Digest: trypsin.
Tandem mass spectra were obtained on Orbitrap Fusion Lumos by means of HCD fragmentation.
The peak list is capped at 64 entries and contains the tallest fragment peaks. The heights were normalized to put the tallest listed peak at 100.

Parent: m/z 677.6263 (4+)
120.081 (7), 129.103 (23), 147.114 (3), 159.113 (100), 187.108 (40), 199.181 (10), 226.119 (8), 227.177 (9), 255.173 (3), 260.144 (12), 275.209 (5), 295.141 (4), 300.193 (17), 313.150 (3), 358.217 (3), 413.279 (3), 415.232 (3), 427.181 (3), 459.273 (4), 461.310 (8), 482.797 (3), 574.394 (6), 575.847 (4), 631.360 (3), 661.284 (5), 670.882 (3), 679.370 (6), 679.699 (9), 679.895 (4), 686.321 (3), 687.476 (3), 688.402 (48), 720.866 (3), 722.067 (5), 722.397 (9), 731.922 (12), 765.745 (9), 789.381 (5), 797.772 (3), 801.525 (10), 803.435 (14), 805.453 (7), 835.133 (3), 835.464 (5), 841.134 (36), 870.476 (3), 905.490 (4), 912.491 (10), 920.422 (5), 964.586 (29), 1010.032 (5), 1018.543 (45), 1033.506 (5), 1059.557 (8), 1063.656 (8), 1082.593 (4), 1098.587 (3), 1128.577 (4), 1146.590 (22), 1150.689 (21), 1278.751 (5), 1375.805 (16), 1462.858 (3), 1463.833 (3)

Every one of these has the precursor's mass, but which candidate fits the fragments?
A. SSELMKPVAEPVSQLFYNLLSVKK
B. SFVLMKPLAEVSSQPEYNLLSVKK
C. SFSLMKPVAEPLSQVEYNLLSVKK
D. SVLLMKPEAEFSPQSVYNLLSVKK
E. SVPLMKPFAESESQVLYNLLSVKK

D, sequence SVLLMKPEAEFSPQSVYNLLSVKK.

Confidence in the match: 99%
Fragment matches: [(120.081, "immonium F"), (129.103, "y1-H2O"), (147.114, "y1"), (159.113, "a2"), (187.108, "b2"), (199.181, "internal LL-CO"), (226.119, "internal PQ"), (227.177, "internal LL"), (260.144, "internal MK"), (275.209, "y2"), (295.141, "internal SPQ-H2O"), (300.193, "b3"), (313.150, "internal SPQ"), (358.217, "internal LLM"), (413.279, "b4"), (459.273, "y12 3+"), (461.310, "y4"), (482.797, "y8 2+"), (574.394, "y5"), (575.847, "y10 2+"), (631.360, "y11-NH3 2+"), (661.284, "internal PEAEFS"), (679.370, "y18 3+"), (679.699, "y18 3+ isotope"), (679.895, "y12-NH3 2+"), (687.476, "y6"), (688.402, "y12 2+"), (722.067, "y19 3+"), (722.397, "y19 3+ isotope"), (731.922, "y13 2+"), (765.745, "y20 3+"), (801.525, "y7"), (803.435, "y21 3+"), (805.453, "y14 2+"), (841.134, "y22 3+"), (905.490, "y16 2+"), (964.586, "y8"), (1010.032, "y18-NH3 2+"), (1018.543, "y18 2+"), (1063.656, "y9"), (1082.593, "y19 2+"), (1098.587, "b10"), (1150.689, "y10"), (1278.751, "y11"), (1375.805, "y12")]